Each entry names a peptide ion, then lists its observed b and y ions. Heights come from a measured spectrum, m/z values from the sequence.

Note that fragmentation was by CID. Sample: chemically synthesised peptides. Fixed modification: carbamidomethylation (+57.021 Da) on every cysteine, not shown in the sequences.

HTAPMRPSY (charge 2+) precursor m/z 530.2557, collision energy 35
(182.081 m/z, 2) y1
(239.114 m/z, 57) b2
(310.151 m/z, 11) b3
(347.676 m/z, 2) b6^2
(366.166 m/z, 8) y3
(375.684 m/z, 10) y6^2
(439.719 m/z, 18) b8^2
(653.308 m/z, 2) y5
(694.345 m/z, 6) b6
(750.360 m/z, 74) y6
(821.397 m/z, 100) y7
(878.430 m/z, 1) b8
(922.445 m/z, 37) y8

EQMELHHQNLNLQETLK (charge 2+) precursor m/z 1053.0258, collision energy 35
(361.245 m/z, 6) y3
(389.149 m/z, 2) b3
(490.287 m/z, 8) y4
(517.230 m/z, 1) b8^2
(518.192 m/z, 2) b4
(600.833 m/z, 4) y10^2
(618.346 m/z, 11) y5
(630.793 m/z, 2) b10^2
(631.276 m/z, 3) b5
(669.362 m/z, 10) y11^2
(687.815 m/z, 3) b11^2
(731.430 m/z, 13) y6
(737.892 m/z, 26) y12^2
(744.357 m/z, 9) b12^2
(768.334 m/z, 32) b6
(794.434 m/z, 26) y13^2
(808.386 m/z, 13) b13^2
(845.473 m/z, 23) y7
(858.955 m/z, 14) y14^2
(872.907 m/z, 14) b14^2
(905.393 m/z, 86) b7
(923.431 m/z, 18) b15^2
(924.475 m/z, 21) y15^2
(958.557 m/z, 17) y8
(979.973 m/z, 52) b16^2
(988.505 m/z, 20) y16^2
(1033.452 m/z, 19) b8
(1072.600 m/z, 34) y9
(1147.495 m/z, 11) b9
(1200.658 m/z, 43) y10
(1260.579 m/z, 21) b10
(1337.717 m/z, 100) y11
(1374.622 m/z, 15) b11
(1474.776 m/z, 41) y12
(1487.706 m/z, 23) b12
(1587.860 m/z, 12) y13
(1615.765 m/z, 15) b13
(1716.903 m/z, 2) y14
(1744.807 m/z, 15) b14
(1847.943 m/z, 1) y15

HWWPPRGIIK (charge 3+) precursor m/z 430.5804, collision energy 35
(130.602 m/z, 14) y2^2
(147.113 m/z, 25) y1
(187.144 m/z, 4) y3^2
(215.655 m/z, 5) y4^2
(255.616 m/z, 8) b3^2
(260.197 m/z, 15) y2
(293.705 m/z, 4) y5^2
(304.142 m/z, 2) b4^2
(324.146 m/z, 68) b2
(342.232 m/z, 4) y6^2
(352.669 m/z, 19) b5^2
(373.281 m/z, 20) y3
(390.758 m/z, 54) y7^2
(459.230 m/z, 7) b7^2
(483.798 m/z, 100) y8^2
(510.225 m/z, 20) b3
(515.772 m/z, 58) b8^2
(572.314 m/z, 98) b9^2
(576.837 m/z, 58) y9^2
(586.404 m/z, 5) y5
(607.278 m/z, 6) b4
(683.456 m/z, 11) y6
(704.330 m/z, 1) b5
(780.509 m/z, 43) y7
(1030.537 m/z, 6) b8

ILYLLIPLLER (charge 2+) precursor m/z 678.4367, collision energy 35
(227.175 m/z, 4) b2
(304.162 m/z, 2) y2
(390.239 m/z, 19) b3
(417.246 m/z, 2) y3
(503.323 m/z, 27) b4
(530.330 m/z, 1) y4
(565.353 m/z, 14) y9^2
(616.407 m/z, 55) b5
(627.382 m/z, 100) y5
(729.491 m/z, 59) b6
(740.466 m/z, 71) y6
(826.544 m/z, 1) b7
(853.551 m/z, 44) y7
(939.628 m/z, 1) b8
(966.635 m/z, 14) y8
(1052.712 m/z, 2) b9
(1129.698 m/z, 18) y9

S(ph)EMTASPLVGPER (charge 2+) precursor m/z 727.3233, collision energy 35
(297.048 m/z, 3) b2
(384.224 m/z, 1) y7^2
(401.214 m/z, 6) y3
(427.740 m/z, 1) y8^2
(428.089 m/z, 14) b3
(458.236 m/z, 100) y4
(463.259 m/z, 1) y9^2
(513.783 m/z, 3) y10^2
(529.136 m/z, 9) b4
(557.304 m/z, 18) y5
(579.303 m/z, 10) y11^2
(600.174 m/z, 6) b5
(643.824 m/z, 3) y12^2
(670.388 m/z, 21) y6
(687.206 m/z, 9) b6
(767.441 m/z, 65) y7
(784.258 m/z, 5) b7
(854.473 m/z, 73) y8
(897.342 m/z, 5) b8
(925.510 m/z, 28) y9
(996.411 m/z, 17) b9
(1026.558 m/z, 28) y10
(1053.432 m/z, 1) b10
(1157.598 m/z, 2) y11
(1279.528 m/z, 2) b12

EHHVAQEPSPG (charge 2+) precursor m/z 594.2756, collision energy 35
(173.092 m/z, 28) y2
(260.124 m/z, 9) y3
(267.109 m/z, 5) b2
(287.640 m/z, 3) b5^2
(357.177 m/z, 37) y4
(404.168 m/z, 10) b3
(416.191 m/z, 12) b7^2
(461.225 m/z, 1) y9^2
(464.717 m/z, 9) b8^2
(486.219 m/z, 41) y5
(503.236 m/z, 17) b4
(508.233 m/z, 24) b9^2
(529.754 m/z, 14) y10^2
(556.760 m/z, 100) b10^2
(574.273 m/z, 19) b5
(614.278 m/z, 7) y6
(685.315 m/z, 16) y7
(702.332 m/z, 41) b6
(784.384 m/z, 8) y8
(831.374 m/z, 47) b7
(921.442 m/z, 8) y9
(928.427 m/z, 4) b8
(1015.459 m/z, 84) b9

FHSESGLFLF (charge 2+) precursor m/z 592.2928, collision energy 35
(279.170 m/z, 14) y2
(285.135 m/z, 1) b2
(426.239 m/z, 7) y3
(453.211 m/z, 16) b8^2
(501.209 m/z, 25) b4
(509.753 m/z, 100) b9^2
(518.759 m/z, 2) y9^2
(683.376 m/z, 2) y6
(758.347 m/z, 18) b7
(899.451 m/z, 1) y8
(905.415 m/z, 42) b8
(1018.499 m/z, 26) b9

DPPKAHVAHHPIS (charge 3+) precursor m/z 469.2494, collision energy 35
(316.187 m/z, 25) y3
(380.709 m/z, 17) y7^2
(408.722 m/z, 8) b8^2
(438.235 m/z, 8) b4
(449.238 m/z, 25) y8^2
(453.246 m/z, 25) y4
(545.781 m/z, 33) b10^2
(548.804 m/z, 8) y10^2
(590.305 m/z, 33) y5
(597.331 m/z, 100) y11^2
(650.849 m/z, 25) b12^2
(661.342 m/z, 8) y6